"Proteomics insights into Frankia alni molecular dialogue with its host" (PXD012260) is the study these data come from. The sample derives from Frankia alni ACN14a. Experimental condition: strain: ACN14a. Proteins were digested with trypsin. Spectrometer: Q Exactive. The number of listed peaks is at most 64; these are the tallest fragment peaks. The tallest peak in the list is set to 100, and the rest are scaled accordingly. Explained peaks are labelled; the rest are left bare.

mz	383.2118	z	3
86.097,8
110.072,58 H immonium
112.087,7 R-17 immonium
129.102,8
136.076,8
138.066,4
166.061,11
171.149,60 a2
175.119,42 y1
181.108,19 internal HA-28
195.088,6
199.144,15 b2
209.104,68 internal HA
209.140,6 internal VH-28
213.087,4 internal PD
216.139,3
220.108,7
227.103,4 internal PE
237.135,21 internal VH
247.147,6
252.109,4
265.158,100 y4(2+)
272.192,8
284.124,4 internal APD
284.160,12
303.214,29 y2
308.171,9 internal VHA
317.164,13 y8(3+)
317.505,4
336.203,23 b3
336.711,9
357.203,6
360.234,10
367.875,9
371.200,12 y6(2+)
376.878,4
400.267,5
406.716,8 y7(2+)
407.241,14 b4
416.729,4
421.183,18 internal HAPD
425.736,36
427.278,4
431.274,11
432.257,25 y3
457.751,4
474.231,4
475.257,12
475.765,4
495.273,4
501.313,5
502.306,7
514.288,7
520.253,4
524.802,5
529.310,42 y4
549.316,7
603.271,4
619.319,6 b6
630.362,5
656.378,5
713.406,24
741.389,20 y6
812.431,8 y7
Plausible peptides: {"VVHAPDPEKR": "99%"}
Chemical formula: C50H82N16O15; Calculated mass: 1146.6146 Da; Share of listed intensity explained: 69%; Source protein: Succinyl-CoA:3-ketoacid-coenzyme A transferase subunit A (Succinyl CoA:3-oxoacid CoA-transferase) (OXCT A) (scoA, Q0RL13); Precursor neutral mass: 1146.614 Da